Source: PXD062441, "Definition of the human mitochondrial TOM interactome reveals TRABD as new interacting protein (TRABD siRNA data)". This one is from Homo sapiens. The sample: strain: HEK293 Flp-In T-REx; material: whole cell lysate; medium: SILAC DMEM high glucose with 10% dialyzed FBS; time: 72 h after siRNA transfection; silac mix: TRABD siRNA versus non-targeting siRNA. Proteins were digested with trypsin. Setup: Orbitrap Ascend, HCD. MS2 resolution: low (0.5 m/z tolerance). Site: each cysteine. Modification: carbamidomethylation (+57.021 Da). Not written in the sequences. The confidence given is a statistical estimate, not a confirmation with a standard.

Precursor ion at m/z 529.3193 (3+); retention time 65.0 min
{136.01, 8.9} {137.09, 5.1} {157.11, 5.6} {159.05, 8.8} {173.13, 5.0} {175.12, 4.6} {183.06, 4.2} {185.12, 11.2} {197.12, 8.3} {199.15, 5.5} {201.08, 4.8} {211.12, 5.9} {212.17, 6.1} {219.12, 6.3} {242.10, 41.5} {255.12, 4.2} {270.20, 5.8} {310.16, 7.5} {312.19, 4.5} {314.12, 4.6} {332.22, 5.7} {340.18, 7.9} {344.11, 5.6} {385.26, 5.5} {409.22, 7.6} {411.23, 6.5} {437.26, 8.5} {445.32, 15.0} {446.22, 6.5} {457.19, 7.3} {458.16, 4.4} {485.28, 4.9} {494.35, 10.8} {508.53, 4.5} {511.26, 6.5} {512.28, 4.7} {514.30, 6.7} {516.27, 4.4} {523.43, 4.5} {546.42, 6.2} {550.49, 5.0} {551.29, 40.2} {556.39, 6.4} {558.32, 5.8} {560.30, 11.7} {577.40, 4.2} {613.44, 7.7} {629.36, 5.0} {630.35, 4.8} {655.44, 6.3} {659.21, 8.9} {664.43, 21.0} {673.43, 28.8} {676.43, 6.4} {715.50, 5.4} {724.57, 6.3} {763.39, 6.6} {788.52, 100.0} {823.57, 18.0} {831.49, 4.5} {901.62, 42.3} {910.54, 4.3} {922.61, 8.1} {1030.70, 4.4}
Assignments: {"551.29": "y7", "664.43": "y8", "823.57": "b7", "560.30": "b5-NH3", "494.35": "y6", "437.26": "y5", "922.61": "b8", "340.18": "y4", "763.39": "y9", "676.43": "b6", "219.12": "y5++", "212.17": "y2", "910.54": "y10", "577.40": "b5"}
Sequences that fit:
#1 MK[Label:13C(6)15N(2)]PLVVFVLGGPGAGK[Label:13C(6)15N(2)]	0.99
PTMs: a heavy SILAC label on K2 and a heavy SILAC label on K16; Calculated monoisotopic mass: 1584.9397 Da; Precursor error: -2.3 ppm; Intensity explained: 24%; Source protein: UMP-CMP kinase (CMPK1, P30085); Measured neutral mass: 1584.936 Da; Order not shown by the fragments: M1-V5, G13-A14, G15-K16